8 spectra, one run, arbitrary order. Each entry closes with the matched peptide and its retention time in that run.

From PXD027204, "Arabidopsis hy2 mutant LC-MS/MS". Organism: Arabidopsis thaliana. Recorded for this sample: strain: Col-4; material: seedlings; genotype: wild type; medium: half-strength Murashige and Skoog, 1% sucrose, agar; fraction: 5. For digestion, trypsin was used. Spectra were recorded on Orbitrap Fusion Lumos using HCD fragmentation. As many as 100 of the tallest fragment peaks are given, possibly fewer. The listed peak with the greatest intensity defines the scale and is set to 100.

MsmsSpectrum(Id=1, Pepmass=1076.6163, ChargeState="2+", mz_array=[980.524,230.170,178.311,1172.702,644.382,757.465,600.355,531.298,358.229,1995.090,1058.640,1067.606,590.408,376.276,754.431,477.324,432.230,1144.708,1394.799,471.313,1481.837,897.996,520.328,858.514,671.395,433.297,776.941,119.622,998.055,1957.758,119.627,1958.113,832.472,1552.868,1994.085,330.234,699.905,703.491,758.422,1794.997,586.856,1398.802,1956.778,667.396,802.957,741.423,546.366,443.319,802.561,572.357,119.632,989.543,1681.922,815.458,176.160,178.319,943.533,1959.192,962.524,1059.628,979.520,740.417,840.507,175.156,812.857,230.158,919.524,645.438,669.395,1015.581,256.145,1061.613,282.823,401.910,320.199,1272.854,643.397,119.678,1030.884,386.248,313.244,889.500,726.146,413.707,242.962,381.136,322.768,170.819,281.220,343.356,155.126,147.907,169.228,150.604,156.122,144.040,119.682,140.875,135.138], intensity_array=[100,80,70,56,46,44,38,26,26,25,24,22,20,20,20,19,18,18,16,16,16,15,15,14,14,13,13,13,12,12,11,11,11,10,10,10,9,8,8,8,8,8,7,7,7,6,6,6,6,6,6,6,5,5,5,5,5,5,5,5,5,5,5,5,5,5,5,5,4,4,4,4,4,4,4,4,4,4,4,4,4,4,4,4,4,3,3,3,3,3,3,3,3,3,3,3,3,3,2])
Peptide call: (tmt)-QLEASGK(tmt)PESFSGK(tmt)
Estimated confidence: 0.99
What each peak is:
- 230.170: tag ion
- 330.234: a(1)
- 358.229: b(1)
- 376.276: y(1)
- 433.297: y(2)
- 443.319: a(2)
- 471.313: b(2)
- 520.328: y(3)
- 572.357: a(3)
- 586.856: b(7)^2+
- 600.355: b(3)
- 643.397: a(4)
- 667.396: y(4)
- 669.395: y(8)^2+
- 671.395: b(4)
- 699.905: b(9)^2+
- 740.417: b(5)-H2O
- 741.423: y(10)^2+
- 754.431: y(5)
- 758.422: b(5)
- 776.941: y(11)^2+
- 897.996: y(13)^2+
- 980.524: y(7)
- 1067.606: parent-H2O^2+
- 1144.708: a(7)
- 1172.702: b(7)
- 1394.799: y(9)
- 1398.802: b(9)
- 1481.837: y(10)
- 1552.868: y(11)
- 1681.922: y(12)
- 1794.997: y(13)
RT (min): 50.6

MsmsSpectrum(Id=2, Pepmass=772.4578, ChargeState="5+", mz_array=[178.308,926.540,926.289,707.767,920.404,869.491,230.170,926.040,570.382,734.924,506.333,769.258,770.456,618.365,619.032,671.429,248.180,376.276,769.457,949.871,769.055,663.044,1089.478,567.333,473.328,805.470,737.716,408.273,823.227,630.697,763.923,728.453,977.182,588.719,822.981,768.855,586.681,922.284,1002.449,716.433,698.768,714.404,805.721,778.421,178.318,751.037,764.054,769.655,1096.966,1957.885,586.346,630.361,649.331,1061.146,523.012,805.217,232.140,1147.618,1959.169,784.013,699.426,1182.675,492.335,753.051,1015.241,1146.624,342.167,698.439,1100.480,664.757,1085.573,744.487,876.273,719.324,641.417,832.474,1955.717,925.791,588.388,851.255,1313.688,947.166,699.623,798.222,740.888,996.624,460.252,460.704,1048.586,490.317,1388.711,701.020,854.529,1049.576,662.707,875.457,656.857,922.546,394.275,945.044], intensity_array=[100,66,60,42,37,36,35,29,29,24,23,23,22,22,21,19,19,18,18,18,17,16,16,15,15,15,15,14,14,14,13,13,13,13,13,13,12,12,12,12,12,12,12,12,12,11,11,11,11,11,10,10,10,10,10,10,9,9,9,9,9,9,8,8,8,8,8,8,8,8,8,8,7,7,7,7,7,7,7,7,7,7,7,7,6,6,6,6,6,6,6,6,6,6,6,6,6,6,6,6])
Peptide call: (tmt)-EVK(tmt)PVPTK(tmt)PVTQEPTAPK(tmt)EDEAPPK(tmt)
Estimated confidence: 0.99
What each peak is:
- 230.170: tag ion
- 376.276: y(1)
- 408.273: b(3)^2+
- 473.328: y(2)
- 506.333: b(5)^2+
- 523.012: b(8)^3+
- 570.382: y(3)
- 588.388: b(10)^3+
- 588.719: b(10)^3+ M+1
- 641.417: y(4)
- 664.757: b(12)^3+
- 707.767: b(13)^3+
- 734.924: y(9)^2+
- 768.855: parent-H2O^5+
- 769.055: parent-NH3^5+
- 769.258: parent-NH3^5+ M+1
- 769.457: parent-NH3^5+ M+2
- 769.655: parent-NH3^5+ M+3
- 770.456: y(5)
- 784.013: b(8)^2+
- 869.491: y(12)^2+
- 949.871: y(20)^3+
- 996.624: b(12)^2+
- 1015.241: y(22)^3+
- 1061.146: b(13)^2+
- 1096.966: b(22)^3+
- 1146.624: y(17)^2+
RT (min): 52.4

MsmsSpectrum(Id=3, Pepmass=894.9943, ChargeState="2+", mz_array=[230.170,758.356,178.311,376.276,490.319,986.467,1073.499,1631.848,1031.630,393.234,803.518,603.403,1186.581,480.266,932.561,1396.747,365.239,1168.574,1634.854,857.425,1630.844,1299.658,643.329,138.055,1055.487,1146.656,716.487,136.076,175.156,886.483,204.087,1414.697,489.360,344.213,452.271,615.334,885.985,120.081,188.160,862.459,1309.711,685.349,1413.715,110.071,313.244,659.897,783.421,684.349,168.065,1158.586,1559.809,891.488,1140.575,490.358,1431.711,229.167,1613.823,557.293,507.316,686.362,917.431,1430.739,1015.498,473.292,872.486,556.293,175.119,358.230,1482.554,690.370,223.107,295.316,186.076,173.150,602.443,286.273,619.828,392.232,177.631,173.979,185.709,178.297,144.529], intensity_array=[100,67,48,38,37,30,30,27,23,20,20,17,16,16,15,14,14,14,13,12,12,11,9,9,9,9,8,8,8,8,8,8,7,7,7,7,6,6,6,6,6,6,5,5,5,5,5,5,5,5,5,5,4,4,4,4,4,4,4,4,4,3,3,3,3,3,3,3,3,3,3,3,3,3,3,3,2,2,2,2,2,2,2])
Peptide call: (tmt)-YSYDVESLINK(tmt)
Estimated confidence: 0.99
What each peak is:
- 136.076: immonium Y
- 230.170: tag ion
- 365.239: a(1)
- 376.276: y(1)
- 393.234: b(1)
- 452.271: a(2)
- 473.292: y(2)-NH3
- 480.266: b(2)
- 490.319: y(2)
- 507.316: y(7)-H2O^2+
- 603.403: y(3)
- 615.334: a(3)
- 643.329: b(3)
- 690.370: y(10)-NH3^2+
- 716.487: y(4)
- 758.356: b(4)
- 803.518: y(5)
- 857.425: b(5)
- 885.985: parent-H2O^2+
- 886.483: parent-NH3^2+
- 932.561: y(6)
- 986.467: b(6)
- 1031.630: y(7)
- 1055.487: b(7)-H2O
- 1073.499: b(7)
- 1146.656: y(8)
- 1158.586: a(8)
- 1168.574: b(8)-H2O
- 1186.581: b(8)
- 1299.658: b(9)
- 1309.711: y(9)
- 1396.747: y(10)
- 1413.715: b(10)
RT (min): 89.9

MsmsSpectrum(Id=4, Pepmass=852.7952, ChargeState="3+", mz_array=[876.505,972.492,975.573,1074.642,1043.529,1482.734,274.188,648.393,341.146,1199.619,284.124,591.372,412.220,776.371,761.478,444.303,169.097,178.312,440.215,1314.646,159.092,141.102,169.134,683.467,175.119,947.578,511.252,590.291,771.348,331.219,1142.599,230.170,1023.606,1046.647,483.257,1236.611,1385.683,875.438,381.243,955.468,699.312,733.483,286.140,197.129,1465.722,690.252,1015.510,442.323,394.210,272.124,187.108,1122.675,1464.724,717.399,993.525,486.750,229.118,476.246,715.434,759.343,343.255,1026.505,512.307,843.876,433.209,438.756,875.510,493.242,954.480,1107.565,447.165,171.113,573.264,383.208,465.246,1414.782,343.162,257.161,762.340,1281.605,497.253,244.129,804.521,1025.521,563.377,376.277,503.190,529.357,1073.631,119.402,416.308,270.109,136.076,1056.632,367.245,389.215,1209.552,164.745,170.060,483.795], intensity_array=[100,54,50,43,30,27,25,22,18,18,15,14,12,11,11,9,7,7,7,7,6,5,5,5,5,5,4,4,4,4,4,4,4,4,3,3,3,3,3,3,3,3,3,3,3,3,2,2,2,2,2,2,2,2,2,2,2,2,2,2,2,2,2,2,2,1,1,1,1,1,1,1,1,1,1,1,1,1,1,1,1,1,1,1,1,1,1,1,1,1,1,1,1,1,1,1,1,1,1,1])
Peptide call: (tmt)-TLFGIDVVPADGVAPVWNSDVR
Estimated confidence: 0.99
What each peak is:
- 141.102: int(PA-CO)
- 159.092: immonium W
- 169.097: int(PA)
- 169.134: int(VP-CO)
- 171.113: int(GI)
- 175.119: y(1)
- 197.129: int(VP)
- 229.118: int(ID)
- 230.170: tag ion
- 257.161: y(2)-NH3
- 272.124: int(DGV)
- 274.188: y(2)
- 284.124: int(PAD)
- 286.140: int(GID)
- 331.219: b(1)
- 341.146: int(PADG)
- 343.162: int(ADGV)
- 383.208: int(PVW)
- 389.215: y(3)
- 416.308: a(2)
- 433.209: int(FGID)
- 440.215: int(PADGV)
- 444.303: b(2)
- 476.246: y(4)
- 486.750: y(8)^2+
- 497.253: int(PVWN)
- 503.190: int(WNSD)
- 511.252: int(PADGVA)
- 563.377: a(3)
- 573.264: y(5)-NH3
- 590.291: y(5)
- 591.372: b(3)
- 648.393: b(4)
- 699.312: int(PVWNSD)
- 733.483: a(5)
- 759.343: y(6)-NH3
- 761.478: b(5)
- 776.371: y(6)
- 875.438: y(7)
- 876.505: b(6)
- 947.578: a(7)
- 954.480: y(8)-H2O
- 955.468: y(8)-NH3
- 972.492: y(8)
- 975.573: b(7)
- 1025.521: y(9)-H2O
- 1026.505: y(9)-NH3
- 1043.529: y(9)
- 1046.647: a(8)
- 1056.632: b(8)-H2O
- 1074.642: b(8)
- 1142.599: y(10)
- 1199.619: y(11)
- 1314.646: y(12)
- 1385.683: y(13)
- 1414.782: b(12)
- 1464.724: y(14)-H2O
- 1465.722: y(14)-NH3
- 1482.734: y(14)
RT (min): 104.7

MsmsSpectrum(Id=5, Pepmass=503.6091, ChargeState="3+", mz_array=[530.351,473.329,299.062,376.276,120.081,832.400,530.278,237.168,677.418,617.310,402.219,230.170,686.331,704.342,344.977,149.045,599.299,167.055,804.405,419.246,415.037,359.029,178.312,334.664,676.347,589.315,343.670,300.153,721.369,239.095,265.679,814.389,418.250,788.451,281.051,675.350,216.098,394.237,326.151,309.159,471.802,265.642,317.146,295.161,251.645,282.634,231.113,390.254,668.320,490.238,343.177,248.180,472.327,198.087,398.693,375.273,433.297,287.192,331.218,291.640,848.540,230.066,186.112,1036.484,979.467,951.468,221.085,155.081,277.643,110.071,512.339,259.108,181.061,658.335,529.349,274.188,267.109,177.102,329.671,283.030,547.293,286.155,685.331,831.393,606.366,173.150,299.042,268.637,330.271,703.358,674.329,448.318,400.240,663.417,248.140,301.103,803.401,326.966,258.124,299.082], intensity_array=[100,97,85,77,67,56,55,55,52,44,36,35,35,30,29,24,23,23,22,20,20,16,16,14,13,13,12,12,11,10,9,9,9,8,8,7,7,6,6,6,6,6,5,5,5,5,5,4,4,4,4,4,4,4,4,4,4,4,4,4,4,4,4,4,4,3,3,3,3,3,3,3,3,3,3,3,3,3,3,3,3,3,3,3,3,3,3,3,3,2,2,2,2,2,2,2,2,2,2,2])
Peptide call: (tmt)-GDQSSQFGPK(tmt)
Estimated confidence: 0.99
What each peak is:
- 120.081: immonium F
- 155.081: int(GP)
- 198.087: int(QS-H2O)
- 216.098: int(QS)
- 230.170: tag ion
- 237.168: y(2)^2+
- 265.679: y(3)^2+
- 287.192: b(1)
- 376.276: y(1)
- 402.219: b(2)
- 473.329: y(2)
- 512.339: y(3)-H2O
- 530.278: b(3)
- 530.351: y(3)
- 589.315: a(4)
- 599.299: b(4)-H2O
- 617.310: b(4)
- 676.347: a(5)
- 677.418: y(4)
- 686.331: b(5)-H2O
- 704.342: b(5)
- 788.451: y(5)-NH3
- 804.405: a(6)
- 814.389: b(6)-H2O
- 832.400: b(6)
- 951.468: a(7)
- 979.467: b(7)
- 1036.484: b(8)
RT (min): 31.4

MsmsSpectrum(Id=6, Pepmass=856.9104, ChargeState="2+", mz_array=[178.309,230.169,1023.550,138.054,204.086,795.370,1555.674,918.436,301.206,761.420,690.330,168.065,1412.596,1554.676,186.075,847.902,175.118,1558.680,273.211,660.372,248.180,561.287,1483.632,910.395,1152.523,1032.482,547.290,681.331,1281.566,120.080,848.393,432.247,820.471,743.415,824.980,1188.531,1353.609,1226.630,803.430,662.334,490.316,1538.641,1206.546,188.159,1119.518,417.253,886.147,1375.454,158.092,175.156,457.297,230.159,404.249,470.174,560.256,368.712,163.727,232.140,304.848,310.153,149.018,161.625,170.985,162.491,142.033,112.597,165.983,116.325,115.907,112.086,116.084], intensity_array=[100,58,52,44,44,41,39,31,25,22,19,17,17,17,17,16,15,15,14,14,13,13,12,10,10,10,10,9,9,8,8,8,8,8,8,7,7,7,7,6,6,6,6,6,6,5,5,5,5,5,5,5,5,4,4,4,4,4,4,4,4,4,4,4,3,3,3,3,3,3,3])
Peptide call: (tmt)-AMEELDNSSFQGR
Estimated confidence: 0.99
What each peak is:
- 112.086: immonium R-NH3
- 120.080: immonium F
- 158.092: y(1)-NH3
- 175.118: y(1)
- 230.169: tag ion
- 232.140: y(2)
- 273.211: a(1)
- 301.206: b(1)
- 404.249: a(2)
- 432.247: b(2)
- 561.287: b(3)
- 662.334: a(4)
- 681.331: y(6)
- 690.330: b(4)
- 795.370: y(7)
- 847.902: parent-H2O^2+
- 848.393: parent-NH3^2+
- 910.395: y(8)
- 918.436: b(6)
- 1032.482: b(7)
- 1119.518: b(8)
- 1152.523: y(10)
- 1188.531: b(9)-H2O
- 1206.546: b(9)
- 1281.566: y(11)
- 1353.609: b(10)
- 1412.596: y(12)
RT (min): 56.6

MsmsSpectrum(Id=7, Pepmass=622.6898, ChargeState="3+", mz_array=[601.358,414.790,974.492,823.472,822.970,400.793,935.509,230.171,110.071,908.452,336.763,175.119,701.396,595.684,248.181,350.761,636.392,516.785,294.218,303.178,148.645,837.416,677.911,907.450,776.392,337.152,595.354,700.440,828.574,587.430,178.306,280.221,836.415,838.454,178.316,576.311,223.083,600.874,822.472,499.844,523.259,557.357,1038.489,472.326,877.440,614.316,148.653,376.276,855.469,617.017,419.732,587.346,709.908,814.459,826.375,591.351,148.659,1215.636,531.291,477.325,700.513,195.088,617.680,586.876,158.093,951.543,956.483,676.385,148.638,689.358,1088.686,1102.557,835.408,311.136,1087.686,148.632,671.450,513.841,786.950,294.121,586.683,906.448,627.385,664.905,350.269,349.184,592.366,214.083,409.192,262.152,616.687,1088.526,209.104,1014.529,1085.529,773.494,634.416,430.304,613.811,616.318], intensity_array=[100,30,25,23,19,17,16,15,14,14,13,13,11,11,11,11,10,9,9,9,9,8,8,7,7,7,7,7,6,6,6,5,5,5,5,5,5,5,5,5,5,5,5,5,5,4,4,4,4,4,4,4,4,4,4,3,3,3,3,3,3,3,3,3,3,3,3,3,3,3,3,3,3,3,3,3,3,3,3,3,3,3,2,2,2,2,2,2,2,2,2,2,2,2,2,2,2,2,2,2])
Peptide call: (tmt)-K(tmt)IQPTSSAM(ox)VSSR
Estimated confidence: 0.99
What each peak is:
- 158.093: y(1)-NH3
- 175.119: y(1)
- 230.171: tag ion
- 262.152: y(2)
- 294.218: b(1)^2+
- 349.184: y(3)
- 350.761: b(2)^2+
- 414.790: b(3)^2+
- 513.841: b(5)^2+
- 531.291: y(5)-CH4SO
- 557.357: b(6)^2+
- 587.430: b(1)
- 592.366: b(7)-NH3^2+
- 600.874: b(7)^2+
- 601.358: parent-CH4SO^3+
- 616.687: parent-H2O^3+
- 617.017: parent-NH3^3+
- 627.385: b(8)-H2O^2+
- 636.392: b(8)^2+
- 689.358: y(7)-CH4SO
- 700.513: b(2)
- 701.396: b(9)-NH3^2+
- 709.908: b(9)^2+
- 776.392: y(8)-CH4SO
- 828.574: b(3)
- 877.440: y(9)-CH4SO
- 974.492: y(10)-CH4SO
- 1038.489: y(10)
- 1102.557: y(11)-CH4SO
- 1215.636: y(12)-CH4SO
RT (min): 25.0

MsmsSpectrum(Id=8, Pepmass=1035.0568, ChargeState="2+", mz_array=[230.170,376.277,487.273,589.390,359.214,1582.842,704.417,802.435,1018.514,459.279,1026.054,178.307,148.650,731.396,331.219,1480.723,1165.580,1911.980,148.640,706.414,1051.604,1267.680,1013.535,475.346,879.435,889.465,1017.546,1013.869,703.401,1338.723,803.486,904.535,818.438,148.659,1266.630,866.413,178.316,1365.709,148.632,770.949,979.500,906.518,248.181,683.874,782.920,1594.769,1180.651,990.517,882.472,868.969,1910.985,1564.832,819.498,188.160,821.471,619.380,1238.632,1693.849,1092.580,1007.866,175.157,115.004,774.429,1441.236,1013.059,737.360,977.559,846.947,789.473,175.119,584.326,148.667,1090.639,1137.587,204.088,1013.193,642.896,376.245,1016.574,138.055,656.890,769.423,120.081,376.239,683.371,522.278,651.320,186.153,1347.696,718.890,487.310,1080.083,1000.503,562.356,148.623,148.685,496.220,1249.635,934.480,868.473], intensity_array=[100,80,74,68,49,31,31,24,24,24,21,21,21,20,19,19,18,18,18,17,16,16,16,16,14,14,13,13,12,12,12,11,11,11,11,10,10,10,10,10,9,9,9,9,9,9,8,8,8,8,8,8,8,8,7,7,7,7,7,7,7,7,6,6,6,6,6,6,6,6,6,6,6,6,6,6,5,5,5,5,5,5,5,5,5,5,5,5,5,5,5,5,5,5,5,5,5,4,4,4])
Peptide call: (tmt)-EQPFASEFTVDNVK(tmt)
Estimated confidence: 0.99
What each peak is:
- 120.081: immonium F
- 230.170: tag ion
- 331.219: a(1)
- 359.214: b(1)
- 376.277: y(1)
- 459.279: a(2)
- 475.346: y(2)
- 487.273: b(2)
- 584.326: b(3)
- 589.390: y(3)
- 703.401: a(4)
- 704.417: y(4)
- 731.396: b(4)
- 782.920: y(12)-H2O^2+
- 802.435: b(5)
- 803.486: y(5)
- 846.947: y(13)-H2O^2+
- 889.465: b(6)
- 904.535: y(6)
- 990.517: a(7)
- 1000.503: b(7)-H2O
- 1018.514: b(7)
- 1026.054: parent-H2O^2+
- 1051.604: y(7)
- 1137.587: a(8)
- 1165.580: b(8)
- 1180.651: y(8)
- 1238.632: a(9)
- 1266.630: b(9)
- 1267.680: y(9)
- 1338.723: y(10)
- 1347.696: b(10)-H2O
- 1365.709: b(10)
- 1480.723: b(11)
- 1564.832: y(12)-H2O
- 1582.842: y(12)
- 1594.769: b(12)
- 1693.849: b(13)
RT (min): 83.0